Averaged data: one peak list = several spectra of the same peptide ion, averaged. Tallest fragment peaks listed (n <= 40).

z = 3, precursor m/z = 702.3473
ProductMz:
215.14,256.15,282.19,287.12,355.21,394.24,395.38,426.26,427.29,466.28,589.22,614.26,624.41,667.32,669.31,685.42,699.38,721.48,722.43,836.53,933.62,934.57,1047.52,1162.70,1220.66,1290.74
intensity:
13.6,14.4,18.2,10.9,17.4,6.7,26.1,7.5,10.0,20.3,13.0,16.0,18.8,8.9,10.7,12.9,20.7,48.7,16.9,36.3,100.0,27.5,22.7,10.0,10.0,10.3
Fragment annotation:
- 395.38: y3 +L[+6.0201]EK
- 466.28: y4 +A
- 721.48: y7 +AAL
- 836.53: y8 +D
- 933.62: y9 +P
- 1047.52: y10 +N
- 1162.70: y11 +D
- 1290.74: y13 +AG
- 215.14: b5++
- 589.22: b6 +C[+57.0215]
- 355.21: b4-NH3
- 722.43: y7 13C
- 934.57: y9 13C
Best candidate: GAQN[+0.9840]GC[+57.0215]IIAGDNPDAALAL[+6.0201]EK
Est. probability: 0.90
Mods: deamidation on N4, carbamidomethylation on C6 and a heavy SILAC label on L19; Intensity explained: 69%; Protein match: Carbamoyl phosphate synthase small chain (carA, P0A6F1); Residues: 126-146; Species: Escherichia coli

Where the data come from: The sample was obtained from Escherichia coli. The spectra were recorded with HCD fragmentation. Fragment tolerance: 0.5 m/z.